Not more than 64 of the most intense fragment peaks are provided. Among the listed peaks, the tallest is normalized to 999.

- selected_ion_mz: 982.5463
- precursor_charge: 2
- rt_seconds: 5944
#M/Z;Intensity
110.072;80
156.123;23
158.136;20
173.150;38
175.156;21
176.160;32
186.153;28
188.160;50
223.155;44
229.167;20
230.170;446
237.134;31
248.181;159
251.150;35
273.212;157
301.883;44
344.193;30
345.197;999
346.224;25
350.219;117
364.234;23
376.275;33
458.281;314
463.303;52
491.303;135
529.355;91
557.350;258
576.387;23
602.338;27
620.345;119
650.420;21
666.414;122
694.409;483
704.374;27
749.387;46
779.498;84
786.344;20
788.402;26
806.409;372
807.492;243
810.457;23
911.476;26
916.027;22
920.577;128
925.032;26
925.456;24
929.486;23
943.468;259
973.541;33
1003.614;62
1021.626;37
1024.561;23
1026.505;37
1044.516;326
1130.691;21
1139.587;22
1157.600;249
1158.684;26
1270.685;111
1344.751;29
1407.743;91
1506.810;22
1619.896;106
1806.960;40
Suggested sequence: [TMT6plex]-N[Deamidated]LVHIITHGEEK[TMT6plex]D [99%]
Elemental formula: C81[13C]8H144N20[15N]2O27
Calculated monoisotopic mass: 1963.0780 Da
Bond coverage: 12 of 12
Source protein: Myosin regulatory light chain 2, ventricular/cardiac muscle isoform (Myl2, P51667)
Position in protein: 154-166
Taxon: Mus musculus
Precursor neutral mass: 1963.078 Da
Stretches of unproven order: none
Assigned peaks: b1 (345.197); b4 (694.409); tag ion (230.170); y5 (806.409); y7 (1044.516); b2 (458.281); y6 (943.468); b3 (557.350); y8 (1157.600); b5 (807.492); y2 (491.303); b6 (920.577); a4 (666.414); y3 (620.345); int. LVH (350.219); y9 (1270.685); y12 (1619.896); a3 (529.355); y10 (1407.743); a5 (779.498); imm(H) (110.072); b7-H2O (1003.614); int. LVHI (463.303); y4 (749.387); int. HI-CO (223.155); b7 (1021.626); y7-H2O (1026.505); int. HI (251.150); prec-H2O++ (973.541); int. VH (237.134); b10 (1344.751); y10++ (704.374); y3-H2O (602.338); b8 (1158.684); y5-H2O (788.402); y6-H2O (925.456); int. HII (364.234); y12++ (810.457); y8-H2O (1139.587); b12++ (916.027); y11 (1506.810); a8 (1130.691)

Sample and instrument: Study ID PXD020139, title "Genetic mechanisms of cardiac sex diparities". Species sampled: Mus musculus. The study examines sex differences in mouse heart proteomes across the genetically diverse Collaborative Cross founder strains, in four core genotypes mice separating hormonal from chromosomal effects, and in embryonic day 9.5 hearts. Adult hearts were quantified with TMT 10-plex sets mixing sexes and strains or genotypes; embryonic hearts were analysed label-free. Digestion enzyme: trypsin. The peptide ions were fragmented by HCD; the mass spectrometer was Q Exactive HF.